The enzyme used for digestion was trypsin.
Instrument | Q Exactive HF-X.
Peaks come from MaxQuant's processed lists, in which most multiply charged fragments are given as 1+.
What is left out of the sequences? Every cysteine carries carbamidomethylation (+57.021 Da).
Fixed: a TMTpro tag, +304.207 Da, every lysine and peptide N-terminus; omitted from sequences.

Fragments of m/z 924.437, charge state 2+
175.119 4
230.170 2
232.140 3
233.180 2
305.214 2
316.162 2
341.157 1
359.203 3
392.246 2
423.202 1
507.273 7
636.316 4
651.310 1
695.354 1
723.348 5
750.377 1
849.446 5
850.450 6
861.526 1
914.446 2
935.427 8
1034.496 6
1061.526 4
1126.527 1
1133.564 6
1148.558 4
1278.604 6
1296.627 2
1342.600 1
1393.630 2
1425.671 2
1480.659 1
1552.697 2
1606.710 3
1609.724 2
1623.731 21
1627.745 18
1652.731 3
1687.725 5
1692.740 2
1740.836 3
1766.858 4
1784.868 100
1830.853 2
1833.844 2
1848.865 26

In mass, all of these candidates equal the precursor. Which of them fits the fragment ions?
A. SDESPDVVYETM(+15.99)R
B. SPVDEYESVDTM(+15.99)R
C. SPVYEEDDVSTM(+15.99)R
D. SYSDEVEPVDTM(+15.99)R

Option A.

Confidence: 99%
Ions assigned: 175.119 y1, 305.214 whole tag, 359.203 y3-CH4SO, 392.246 b1, 423.202 y3, 507.273 b2, 636.316 b3, 651.310 y5-CH4SO, 695.354 a4, 723.348 b4, 750.377 y6-CH4SO, 849.446 y7-CH4SO, 935.427 b6, 1034.496 b7, 1061.526 y9-CH4SO, 1133.564 b8, 1148.558 y10-CH4SO, 1296.627 b9, 1425.671 b10